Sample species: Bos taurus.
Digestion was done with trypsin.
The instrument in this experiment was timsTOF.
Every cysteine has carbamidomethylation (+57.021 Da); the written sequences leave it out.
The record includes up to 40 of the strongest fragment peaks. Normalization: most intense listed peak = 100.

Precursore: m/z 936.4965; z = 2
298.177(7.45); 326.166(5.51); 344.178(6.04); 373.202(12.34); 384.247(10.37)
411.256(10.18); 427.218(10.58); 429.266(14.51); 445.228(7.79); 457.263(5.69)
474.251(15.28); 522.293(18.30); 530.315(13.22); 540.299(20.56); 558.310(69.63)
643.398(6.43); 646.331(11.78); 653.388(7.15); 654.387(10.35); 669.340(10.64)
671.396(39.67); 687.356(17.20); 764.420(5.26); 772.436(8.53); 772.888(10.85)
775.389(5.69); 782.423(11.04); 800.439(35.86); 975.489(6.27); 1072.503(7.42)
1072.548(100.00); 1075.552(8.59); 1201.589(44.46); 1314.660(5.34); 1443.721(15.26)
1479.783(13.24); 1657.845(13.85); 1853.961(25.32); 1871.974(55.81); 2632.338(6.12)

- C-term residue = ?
  Residue: lysine (K).

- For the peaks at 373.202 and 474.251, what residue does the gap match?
  That is a gap of 101.049, so it matches threonine (T) (residue mass 101.048).

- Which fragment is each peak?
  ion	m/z
y3 +PEK	373.202
y4 +T	474.251
y6 +TA	646.331
y7 +E	775.389
y9 +SI	975.489
y10 +P	1072.548
y11 +E	1201.589
y12 +I	1314.660
y13 +E	1443.721
y14++ +T	772.888
y15 +L	1657.845
b4	429.266
b5 +E	558.310
b6 +I	671.396
b7 +E	800.439
b4-H2O	411.256
b5-H2O	540.299
b6-H2O	653.388
b7-H2O	782.423
a5	530.315
a6	643.398
a7	772.436
p	1871.974
internal PSI	298.177
internal LTE	344.178
internal IEPS	427.218
internal TLTE	445.228
internal LTEI	457.263

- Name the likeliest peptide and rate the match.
  ITLTEIEPSIETATPEK
How sure: confident

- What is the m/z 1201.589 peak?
  m/z 1201.589 is identified as y11, representing the last 11 residues (EPSIETATPEK), charge 1+.

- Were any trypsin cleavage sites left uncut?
  Count: 0.

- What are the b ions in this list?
  b4, b5, b6 and b7.

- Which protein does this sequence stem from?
  Reticulon (RTN1, E1BP30), residues 283 to 299.